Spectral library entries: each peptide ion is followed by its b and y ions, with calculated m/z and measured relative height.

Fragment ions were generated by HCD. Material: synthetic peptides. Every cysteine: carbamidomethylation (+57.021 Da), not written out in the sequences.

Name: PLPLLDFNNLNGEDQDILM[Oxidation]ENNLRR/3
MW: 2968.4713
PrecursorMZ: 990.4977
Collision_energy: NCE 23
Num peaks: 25
175.12 5 y1+
211.14 97 b2+
308.20 12 b3+
336.70 4 y5++
401.22 3 y6++
421.28 25 b4+
474.74 5 y7++
531.28 4 y8++
534.36 28 b5+
587.82 9 y9++
649.39 16 b6+
709.36 11 y11++
766.88 4 y12++
796.46 7 b7+
859.91 11 y14++
910.50 5 b8+
916.93 24 y15++
973.47 18 y16++
1030.49 14 y17++
1087.52 31 y18++
1161.05 35 y19++
1218.56 63 y20++
1275.11 42 y21++
1331.65 12 y22++
1380.17 100 y23++

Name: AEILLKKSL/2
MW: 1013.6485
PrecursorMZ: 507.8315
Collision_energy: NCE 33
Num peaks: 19
132.10 10 y1+
201.09 100 b2+
219.13 13 y2+
294.71 2 y5++
314.17 44 b3+
347.23 35 y3+
351.25 13 y6++
407.79 41 y7++
427.26 16 b4+
442.28 5 b8++
472.31 10 y8++
475.32 38 y4+
540.34 2 b5+
588.41 55 y5+
701.49 57 y6+
796.53 5 b7+
814.58 28 y7+
883.56 2 b8+
943.62 2 y8+

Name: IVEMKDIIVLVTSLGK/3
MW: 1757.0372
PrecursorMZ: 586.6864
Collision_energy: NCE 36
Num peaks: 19
147.11 17 y1+
204.13 53 y2+
213.16 60 b2+
317.22 29 y3+
342.20 33 b3+
404.25 40 y4+
473.24 9 b4+
505.30 100 y5+
601.34 16 b5+
604.37 98 y6+
716.36 61 b6+
717.45 79 y7+
773.45 2 y14++
816.52 53 y8+
829.45 84 b7+
942.53 49 b8+
1041.60 18 b9+
1154.69 3 b10+
1157.71 12 y11+

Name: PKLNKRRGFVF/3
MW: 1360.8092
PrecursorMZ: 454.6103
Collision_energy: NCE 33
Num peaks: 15
166.09 10 y1+
226.15 5 b2+
265.15 1 y2+
339.24 1 b3+
369.24 1 b6++
391.23 1 y6++
447.29 1 b7++
455.27 16 y7++
475.80 1 b8++
512.30 6 y8++
549.34 2 b9++
568.84 75 y9++
598.87 3 b10++
632.89 100 y10++
781.45 1 y6+

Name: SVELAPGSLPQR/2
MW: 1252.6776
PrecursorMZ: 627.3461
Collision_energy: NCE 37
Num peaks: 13
175.12 4 y1+
187.11 28 b2+
316.15 28 b3+
377.71 8 y7++
400.23 10 y3+
429.23 5 b4+
513.31 3 y4+
600.35 3 y5+
657.37 9 y6+
754.42 100 y7+
825.46 22 y8+
938.54 11 y9+
1067.58 8 y10+